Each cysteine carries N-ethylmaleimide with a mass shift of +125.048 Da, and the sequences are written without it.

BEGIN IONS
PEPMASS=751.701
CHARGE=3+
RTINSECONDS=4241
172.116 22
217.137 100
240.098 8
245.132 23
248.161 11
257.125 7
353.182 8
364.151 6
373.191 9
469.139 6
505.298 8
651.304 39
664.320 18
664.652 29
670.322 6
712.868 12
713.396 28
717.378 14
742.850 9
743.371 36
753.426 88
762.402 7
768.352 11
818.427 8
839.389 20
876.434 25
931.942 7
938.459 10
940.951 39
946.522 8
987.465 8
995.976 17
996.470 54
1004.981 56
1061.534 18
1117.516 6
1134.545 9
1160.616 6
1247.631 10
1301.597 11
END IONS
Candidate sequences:
  MIQECVTYVDKTPDKETK [firm]
PTMs: only the fixed ones
Elemental formula: C97H157N23O34S2
Share of listed intensity explained: 50%
Backbone bonds with an ion: 11 of 17
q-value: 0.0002
Protein match: GH11341p (Rpn5, Q9V3Z4)
Position in protein: 104-121
Organism: Drosophila melanogaster
Peaks accounted for: 217.14 -> a2; 1004.98 -> y16^2+; 996.47 -> y16-NH3^2+; 940.95 -> y15^2+; 876.43 -> y14^2+; 245.13 -> b2; 995.98 -> y16-H2O^2+; 717.38 -> y6; 712.87 -> y12^2+; 248.16 -> y2; 373.19 -> b3; 505.30 -> y4; 818.43 -> y7; 946.52 -> y8; 931.94 -> y15-H2O^2+; 762.40 -> y13^2+; 670.32 -> y16^3+; 1160.62 -> y10

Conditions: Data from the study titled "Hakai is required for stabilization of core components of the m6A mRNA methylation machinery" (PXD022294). The specimen is from Drosophila melanogaster. Experimental condition: strain: S2R+; material: cells; silac mix: Hakai knockdown (heavy) vs lacZ control knockdown (light), forward. The peptides come from proteins digested with trypsin. How were the spectra acquired? On Q Exactive Plus, using HCD.